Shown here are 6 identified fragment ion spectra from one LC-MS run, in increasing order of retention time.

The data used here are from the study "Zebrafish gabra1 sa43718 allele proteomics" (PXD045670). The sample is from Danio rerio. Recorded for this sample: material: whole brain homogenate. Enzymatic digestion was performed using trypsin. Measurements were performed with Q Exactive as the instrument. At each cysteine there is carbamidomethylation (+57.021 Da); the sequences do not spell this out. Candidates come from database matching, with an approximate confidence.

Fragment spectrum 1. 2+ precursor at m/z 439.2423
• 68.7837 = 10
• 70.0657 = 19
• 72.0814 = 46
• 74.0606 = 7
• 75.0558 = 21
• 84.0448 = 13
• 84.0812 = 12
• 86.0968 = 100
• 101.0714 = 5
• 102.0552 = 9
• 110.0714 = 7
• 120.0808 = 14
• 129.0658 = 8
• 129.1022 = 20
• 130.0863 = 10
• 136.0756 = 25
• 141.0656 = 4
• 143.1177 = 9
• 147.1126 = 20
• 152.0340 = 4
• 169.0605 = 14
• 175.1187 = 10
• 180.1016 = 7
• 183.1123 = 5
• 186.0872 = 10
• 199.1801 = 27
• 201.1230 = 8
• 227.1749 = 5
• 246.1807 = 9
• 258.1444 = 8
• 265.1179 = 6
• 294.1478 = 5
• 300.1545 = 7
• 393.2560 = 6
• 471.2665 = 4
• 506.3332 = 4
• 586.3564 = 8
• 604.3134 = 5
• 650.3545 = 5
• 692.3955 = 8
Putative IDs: {"GQGEIFVK": "98%"}
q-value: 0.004 | Taxon: Danio rerio | Order not fixed by the main ion series: G1-Q2, G3-E4, I5-F6
Labelled peaks:
• 68.7837 = 10 <n/a>
• 70.0657 = 19 <n/a>
• 72.0814 = 46 <imm. V>
• 74.0606 = 7 <n/a>
• 75.0558 = 21 <n/a>
• 84.0448 = 13 <imm. E-H2O>
• 84.0812 = 12 <imm. K-NH3>
• 86.0968 = 100 <imm. L/I>
• 101.0714 = 5 <imm. Q>
• 102.0552 = 9 <imm. E>
• 110.0714 = 7 <n/a>
• 120.0808 = 14 <imm. F>
• 129.0658 = 8 <n/a>
• 129.1022 = 20 <y1-H2O>
• 130.0863 = 10 <y1-NH3>
• 136.0756 = 25 <n/a>
• 141.0656 = 4 <n/a>
• 143.1177 = 9 <n/a>
• 147.1126 = 20 <y1>
• 152.0340 = 4 <n/a>
• 169.0605 = 14 <b2-NH3>
• 175.1187 = 10 <n/a>
• 180.1016 = 7 <n/a>
• 183.1123 = 5 <n/a>
• 186.0872 = 10 <b2>
• 199.1801 = 27 <n/a>
• 201.1230 = 8 <n/a>
• 227.1749 = 5 <n/a>
• 246.1807 = 9 <y2>
• 258.1444 = 8 <n/a>
• 265.1179 = 6 <n/a>
• 294.1478 = 5 <n/a>
• 300.1545 = 7 <internal GEI>
• 393.2560 = 6 <n/a>
• 471.2665 = 4 <n/a>
• 506.3332 = 4 <y4>
• 586.3564 = 8 <n/a>
• 604.3134 = 5 <n/a>
• 650.3545 = 5 <n/a>
• 692.3955 = 8 <y6>

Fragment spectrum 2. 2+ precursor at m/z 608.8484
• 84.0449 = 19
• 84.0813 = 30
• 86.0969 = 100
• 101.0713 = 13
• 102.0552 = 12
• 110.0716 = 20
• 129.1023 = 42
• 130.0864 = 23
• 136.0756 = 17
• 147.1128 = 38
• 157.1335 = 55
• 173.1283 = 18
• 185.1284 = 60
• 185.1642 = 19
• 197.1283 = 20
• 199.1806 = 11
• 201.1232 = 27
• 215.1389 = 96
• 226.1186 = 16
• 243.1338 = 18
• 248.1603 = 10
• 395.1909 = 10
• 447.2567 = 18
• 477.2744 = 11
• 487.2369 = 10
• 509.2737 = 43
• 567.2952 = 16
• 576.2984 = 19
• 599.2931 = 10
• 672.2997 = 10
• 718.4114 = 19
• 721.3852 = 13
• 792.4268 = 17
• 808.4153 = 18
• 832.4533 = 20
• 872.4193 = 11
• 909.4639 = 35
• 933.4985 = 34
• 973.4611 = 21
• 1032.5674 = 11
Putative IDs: {"ALVTNGTLAQTK": "99%"}
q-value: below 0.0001 | Order not fixed by the main ion series: A1-L2, G6-L8, A9-Q10
Labelled peaks:
• 84.0449 = 19 <imm. Q-NH3>
• 84.0813 = 30 <imm. K-NH3>
• 86.0969 = 100 <imm. L/I>
• 101.0713 = 13 <imm. Q>
• 102.0552 = 12 <n/a>
• 110.0716 = 20 <n/a>
• 129.1023 = 42 <y1-H2O>
• 130.0864 = 23 <y1-NH3>
• 136.0756 = 17 <n/a>
• 147.1128 = 38 <y1>
• 157.1335 = 55 <a2>
• 173.1283 = 18 <n/a>
• 185.1284 = 60 <b2>
• 185.1642 = 19 <n/a>
• 197.1283 = 20 <n/a>
• 199.1806 = 11 <n/a>
• 201.1232 = 27 <n/a>
• 215.1389 = 96 <n/a>
• 226.1186 = 16 <n/a>
• 243.1338 = 18 <n/a>
• 248.1603 = 10 <y2>
• 395.1909 = 10 <n/a>
• 447.2567 = 18 <y4>
• 477.2744 = 11 <n/a>
• 487.2369 = 10 <n/a>
• 509.2737 = 43 <n/a>
• 567.2952 = 16 <n/a>
• 576.2984 = 19 <n/a>
• 599.2931 = 10 <n/a>
• 672.2997 = 10 <n/a>
• 718.4114 = 19 <y7>
• 721.3852 = 13 <n/a>
• 792.4268 = 17 <n/a>
• 808.4153 = 18 <n/a>
• 832.4533 = 20 <y8>
• 872.4193 = 11 <n/a>
• 909.4639 = 35 <n/a>
• 933.4985 = 34 <y9>
• 973.4611 = 21 <n/a>
• 1032.5674 = 11 <y10>

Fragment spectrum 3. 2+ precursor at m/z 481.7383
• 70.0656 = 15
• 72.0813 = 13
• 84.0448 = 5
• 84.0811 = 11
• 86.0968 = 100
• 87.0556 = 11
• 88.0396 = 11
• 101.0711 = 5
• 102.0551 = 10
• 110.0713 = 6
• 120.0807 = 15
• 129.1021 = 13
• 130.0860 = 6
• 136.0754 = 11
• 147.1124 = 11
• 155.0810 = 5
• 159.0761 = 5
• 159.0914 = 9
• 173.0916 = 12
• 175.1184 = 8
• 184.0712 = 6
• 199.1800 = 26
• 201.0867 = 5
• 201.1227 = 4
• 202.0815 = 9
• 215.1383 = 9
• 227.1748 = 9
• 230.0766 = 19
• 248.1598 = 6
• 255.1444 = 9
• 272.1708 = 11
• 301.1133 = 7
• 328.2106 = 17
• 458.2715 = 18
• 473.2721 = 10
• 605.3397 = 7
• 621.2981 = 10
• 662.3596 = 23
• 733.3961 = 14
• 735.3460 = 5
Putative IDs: {"NDAGFSVPR": "99%"}
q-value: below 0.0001 | Taxon: Danio rerio | Order not fixed by the main ion series: N1-D2, S6-V7
Labelled peaks:
• 70.0656 = 15 <imm. P>
• 72.0813 = 13 <imm. V>
• 84.0448 = 5 <n/a>
• 84.0811 = 11 <n/a>
• 86.0968 = 100 <n/a>
• 87.0556 = 11 <a1>
• 88.0396 = 11 <imm. D>
• 101.0711 = 5 <n/a>
• 102.0551 = 10 <n/a>
• 110.0713 = 6 <n/a>
• 120.0807 = 15 <imm. F>
• 129.1021 = 13 <n/a>
• 130.0860 = 6 <n/a>
• 136.0754 = 11 <n/a>
• 147.1124 = 11 <n/a>
• 155.0810 = 5 <n/a>
• 159.0761 = 5 <n/a>
• 159.0914 = 9 <n/a>
• 173.0916 = 12 <n/a>
• 175.1184 = 8 <y1>
• 184.0712 = 6 <n/a>
• 199.1800 = 26 <n/a>
• 201.0867 = 5 <n/a>
• 201.1227 = 4 <n/a>
• 202.0815 = 9 <a2>
• 215.1383 = 9 <n/a>
• 227.1748 = 9 <n/a>
• 230.0766 = 19 <b2>
• 248.1598 = 6 <n/a>
• 255.1444 = 9 <y2-NH3>
• 272.1708 = 11 <y2>
• 301.1133 = 7 <b3>
• 328.2106 = 17 <n/a>
• 458.2715 = 18 <y4>
• 473.2721 = 10 <n/a>
• 605.3397 = 7 <y5>
• 621.2981 = 10 <n/a>
• 662.3596 = 23 <y6>
• 733.3961 = 14 <y7>
• 735.3460 = 5 <n/a>

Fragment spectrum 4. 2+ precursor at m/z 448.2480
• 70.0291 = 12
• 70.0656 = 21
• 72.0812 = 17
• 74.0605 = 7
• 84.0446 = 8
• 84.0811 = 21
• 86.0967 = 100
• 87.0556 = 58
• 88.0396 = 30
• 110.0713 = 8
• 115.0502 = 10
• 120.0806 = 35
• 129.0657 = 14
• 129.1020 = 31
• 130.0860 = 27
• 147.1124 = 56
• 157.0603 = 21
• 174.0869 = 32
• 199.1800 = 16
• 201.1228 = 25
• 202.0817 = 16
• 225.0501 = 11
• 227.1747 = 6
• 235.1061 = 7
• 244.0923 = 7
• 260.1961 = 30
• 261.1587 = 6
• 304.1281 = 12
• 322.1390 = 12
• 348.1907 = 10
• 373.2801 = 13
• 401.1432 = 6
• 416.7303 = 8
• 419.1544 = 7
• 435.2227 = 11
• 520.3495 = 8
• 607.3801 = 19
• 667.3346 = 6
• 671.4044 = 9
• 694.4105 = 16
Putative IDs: {"NSSSFLIK": "99%"}
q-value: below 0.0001 | Taxon: Danio rerio | Order not fixed by the main ion series: N1-S2
Labelled peaks:
• 70.0291 = 12 <n/a>
• 70.0656 = 21 <n/a>
• 72.0812 = 17 <n/a>
• 74.0605 = 7 <n/a>
• 84.0446 = 8 <n/a>
• 84.0811 = 21 <imm. K-NH3>
• 86.0967 = 100 <imm. L/I>
• 87.0556 = 58 <a1>
• 88.0396 = 30 <n/a>
• 110.0713 = 8 <n/a>
• 115.0502 = 10 <n/a>
• 120.0806 = 35 <imm. F>
• 129.0657 = 14 <n/a>
• 129.1020 = 31 <y1-H2O>
• 130.0860 = 27 <y1-NH3>
• 147.1124 = 56 <y1>
• 157.0603 = 21 <n/a>
• 174.0869 = 32 <a2>
• 199.1800 = 16 <internal LI-CO>
• 201.1228 = 25 <n/a>
• 202.0817 = 16 <b2>
• 225.0501 = 11 <n/a>
• 227.1747 = 6 <internal LI>
• 235.1061 = 7 <internal SF>
• 244.0923 = 7 <n/a>
• 260.1961 = 30 <y2>
• 261.1587 = 6 <internal FL>
• 304.1281 = 12 <internal SSF-H2O>
• 322.1390 = 12 <internal SSF>
• 348.1907 = 10 <internal SFL>
• 373.2801 = 13 <y3>
• 401.1432 = 6 <n/a>
• 416.7303 = 8 <n/a>
• 419.1544 = 7 <n/a>
• 435.2227 = 11 <internal SSFL>
• 520.3495 = 8 <y4>
• 607.3801 = 19 <y5>
• 667.3346 = 6 <n/a>
• 671.4044 = 9 <n/a>
• 694.4105 = 16 <y6>

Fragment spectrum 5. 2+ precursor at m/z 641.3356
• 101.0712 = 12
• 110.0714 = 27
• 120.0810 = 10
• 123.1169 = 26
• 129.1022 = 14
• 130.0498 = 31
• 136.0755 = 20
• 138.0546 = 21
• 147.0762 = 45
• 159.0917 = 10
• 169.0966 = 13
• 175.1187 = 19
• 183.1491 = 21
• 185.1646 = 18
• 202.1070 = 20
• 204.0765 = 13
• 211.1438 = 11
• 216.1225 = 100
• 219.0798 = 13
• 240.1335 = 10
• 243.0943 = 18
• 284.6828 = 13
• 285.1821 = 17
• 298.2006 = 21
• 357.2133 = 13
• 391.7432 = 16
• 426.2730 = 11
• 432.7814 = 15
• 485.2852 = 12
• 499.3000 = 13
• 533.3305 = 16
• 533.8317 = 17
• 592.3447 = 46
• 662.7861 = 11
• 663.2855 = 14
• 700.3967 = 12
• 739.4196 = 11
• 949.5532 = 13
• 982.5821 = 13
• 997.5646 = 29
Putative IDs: {"AM[Oxidation]NPLFPPGPPK": "90%"}
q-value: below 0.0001 | Taxon: Danio rerio | Order not fixed by the main ion series: A1-M2, P4-L5, P7-K12
Labelled peaks:
• 101.0712 = 12 <n/a>
• 110.0714 = 27 <n/a>
• 120.0810 = 10 <imm. F>
• 123.1169 = 26 <n/a>
• 129.1022 = 14 <y1-H2O>
• 130.0498 = 31 <n/a>
• 136.0755 = 20 <n/a>
• 138.0546 = 21 <n/a>
• 147.0762 = 45 <n/a>
• 159.0917 = 10 <n/a>
• 169.0966 = 13 <n/a>
• 175.1187 = 19 <n/a>
• 183.1491 = 21 <n/a>
• 185.1646 = 18 <n/a>
• 202.1070 = 20 <n/a>
• 204.0765 = 13 <n/a>
• 211.1438 = 11 <n/a>
• 216.1225 = 100 <n/a>
• 219.0798 = 13 <b2>
• 240.1335 = 10 <n/a>
• 243.0943 = 18 <n/a>
• 284.6828 = 13 <n/a>
• 285.1821 = 17 <n/a>
• 298.2006 = 21 <n/a>
• 357.2133 = 13 <n/a>
• 391.7432 = 16 <n/a>
• 426.2730 = 11 <n/a>
• 432.7814 = 15 <n/a>
• 485.2852 = 12 <n/a>
• 499.3000 = 13 <n/a>
• 533.3305 = 16 <n/a>
• 533.8317 = 17 <n/a>
• 592.3447 = 46 <y6>
• 662.7861 = 11 <n/a>
• 663.2855 = 14 <n/a>
• 700.3967 = 12 <n/a>
• 739.4196 = 11 <y7>
• 949.5532 = 13 <y9>
• 982.5821 = 13 <n/a>
• 997.5646 = 29 <n/a>

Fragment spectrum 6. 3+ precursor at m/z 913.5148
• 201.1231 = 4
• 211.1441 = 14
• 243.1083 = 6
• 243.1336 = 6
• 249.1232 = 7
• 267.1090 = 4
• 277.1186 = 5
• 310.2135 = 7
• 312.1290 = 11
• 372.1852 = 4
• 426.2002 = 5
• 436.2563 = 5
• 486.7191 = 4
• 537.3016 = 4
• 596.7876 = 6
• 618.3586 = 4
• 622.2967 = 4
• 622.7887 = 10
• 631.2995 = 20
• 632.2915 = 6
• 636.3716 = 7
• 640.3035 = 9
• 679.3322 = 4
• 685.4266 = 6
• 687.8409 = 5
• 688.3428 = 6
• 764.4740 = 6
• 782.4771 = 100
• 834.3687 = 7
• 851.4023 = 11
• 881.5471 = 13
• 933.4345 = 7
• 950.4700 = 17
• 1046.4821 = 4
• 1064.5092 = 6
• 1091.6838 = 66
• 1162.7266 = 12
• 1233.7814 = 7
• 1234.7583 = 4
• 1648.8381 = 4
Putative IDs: {"QAHELSNAVNQSLLAAPLVPPQLTVK": "90%"}
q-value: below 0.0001 | Taxon: Danio rerio | Order not fixed by the main ion series: Q1-A8, L13-A15, P17-L18, P21-K26
Labelled peaks:
• 201.1231 = 4 <internal LS>
• 211.1441 = 14 <internal PL>
• 243.1083 = 6 <internal NQ>
• 243.1336 = 6 <internal EL>
• 249.1232 = 7 <n/a>
• 267.1090 = 4 <internal HE>
• 277.1186 = 5 <n/a>
• 310.2135 = 7 <internal PLV>
• 312.1290 = 11 <n/a>
• 372.1852 = 4 <internal SNAV>
• 426.2002 = 5 <b8 2+>
• 436.2563 = 5 <internal PPQL>
• 486.7191 = 4 <n/a>
• 537.3016 = 4 <internal PPQLT>
• 596.7876 = 6 <b11 2+>
• 618.3586 = 4 <n/a>
• 622.2967 = 4 <n/a>
• 622.7887 = 10 <n/a>
• 631.2995 = 20 <b12-H2O 2+>
• 632.2915 = 6 <n/a>
• 636.3716 = 7 <internal PPQLTV>
• 640.3035 = 9 <b12 2+>
• 679.3322 = 4 <n/a>
• 685.4266 = 6 <y6>
• 687.8409 = 5 <b13-H2O 2+>
• 688.3428 = 6 <b13-NH3 2+>
• 764.4740 = 6 <y7-H2O>
• 782.4771 = 100 <y7>
• 834.3687 = 7 <b8-NH3>
• 851.4023 = 11 <b8>
• 881.5471 = 13 <y8>
• 933.4345 = 7 <b9-NH3>
• 950.4700 = 17 <b9>
• 1046.4821 = 4 <n/a>
• 1064.5092 = 6 <b10>
• 1091.6838 = 66 <y10>
• 1162.7266 = 12 <y11>
• 1233.7814 = 7 <n/a>
• 1234.7583 = 4 <n/a>
• 1648.8381 = 4 <n/a>